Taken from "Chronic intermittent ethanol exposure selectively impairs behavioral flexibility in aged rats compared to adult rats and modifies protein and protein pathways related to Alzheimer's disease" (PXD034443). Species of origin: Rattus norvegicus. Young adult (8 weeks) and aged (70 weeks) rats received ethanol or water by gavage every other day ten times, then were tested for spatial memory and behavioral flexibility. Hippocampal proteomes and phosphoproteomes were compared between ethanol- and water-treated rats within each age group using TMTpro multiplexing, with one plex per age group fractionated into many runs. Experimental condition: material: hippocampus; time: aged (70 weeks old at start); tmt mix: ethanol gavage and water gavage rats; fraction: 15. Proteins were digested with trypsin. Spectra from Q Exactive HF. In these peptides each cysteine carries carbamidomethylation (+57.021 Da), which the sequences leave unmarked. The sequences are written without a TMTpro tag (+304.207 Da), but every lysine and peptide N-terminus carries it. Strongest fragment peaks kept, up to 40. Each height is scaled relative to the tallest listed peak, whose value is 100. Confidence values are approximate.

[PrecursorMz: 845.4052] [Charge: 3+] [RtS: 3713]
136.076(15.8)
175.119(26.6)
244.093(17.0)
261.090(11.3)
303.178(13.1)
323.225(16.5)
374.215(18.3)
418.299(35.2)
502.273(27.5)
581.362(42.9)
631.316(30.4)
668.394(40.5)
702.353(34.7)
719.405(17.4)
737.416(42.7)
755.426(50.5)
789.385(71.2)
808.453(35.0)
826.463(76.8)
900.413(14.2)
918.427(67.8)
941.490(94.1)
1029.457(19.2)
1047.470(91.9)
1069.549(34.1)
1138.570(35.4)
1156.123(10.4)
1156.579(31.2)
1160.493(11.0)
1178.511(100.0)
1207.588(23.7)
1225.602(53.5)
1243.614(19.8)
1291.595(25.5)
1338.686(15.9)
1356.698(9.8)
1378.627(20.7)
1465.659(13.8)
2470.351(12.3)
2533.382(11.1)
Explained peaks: 175.12 y1; 303.18 y2; 374.22 y3; 502.27 y4; 631.32 y5; 702.35 y6; 789.39 y7; 918.43 y8; 1047.47 y9; 1178.51 y10; 1291.60 y11; 1378.63 y12; 1465.66 y13; 418.30 b1; 581.36 b2; 668.39 b3; 755.43 b4; 826.46 b5; 941.49 b6; 1069.55 b7; 1156.58 b8; 1243.61 b9; 1356.70 b10; 900.41 y8-H2O; 1029.46 y9-H2O; 1160.49 y10-H2O; 737.42 b4-H2O; 808.45 b5-H2O; 1138.57 b8-H2O; 1225.60 b9-H2O; 1338.69 b10-H2O; 244.09 int(DQ); 261.09 int(ME); 136.08 imm(Y)
Best candidate: LYSSADQSSLMEESAEQAQR
Match confidence: 0.99
Elemental formula: C98[13C]7H169N27[15N]2O41S
Calculated mass: 2533.1927 Da
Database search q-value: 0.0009
Protein: Dynamin-2 (Dnm2, P39052)
Protein positions: 699-718
Neutral mass: 2533.194 Da
Cleavage: one end was not made by the enzyme
Stretches of unproven order: none